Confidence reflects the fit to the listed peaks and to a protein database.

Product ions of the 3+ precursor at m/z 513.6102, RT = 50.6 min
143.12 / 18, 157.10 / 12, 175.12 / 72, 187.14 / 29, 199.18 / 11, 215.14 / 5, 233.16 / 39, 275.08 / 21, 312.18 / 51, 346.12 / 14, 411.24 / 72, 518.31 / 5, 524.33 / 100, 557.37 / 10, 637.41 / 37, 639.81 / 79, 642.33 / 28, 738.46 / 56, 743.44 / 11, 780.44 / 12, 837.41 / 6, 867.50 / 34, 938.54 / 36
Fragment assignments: {"b2": 157.10, "y1": 175.12, "int. TL-CO": 187.14, "int. TL": 215.14, "int. C[Carbamidomethyl]N": 275.08, "y2": 312.18, "int. C[Carbamidomethyl]NA": 346.12, "y3": 411.24, "y4": 524.33, "y5": 637.41, "y11 2+": 642.33, "y6": 738.46, "y7": 867.50, "y8": 938.54}
Plausible peptides:
#1 VGVC[Carbamidomethyl]NAAETLLVHR 0.99
Mods: carbamidomethylation on C4
Mass error: +3.4 ppm
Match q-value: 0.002
Observed mass: 1537.809 Da
Order not shown by the fragments: V1-G2, C4-A6

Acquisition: The digestion used trypsin. The instrument used was Q Exactive.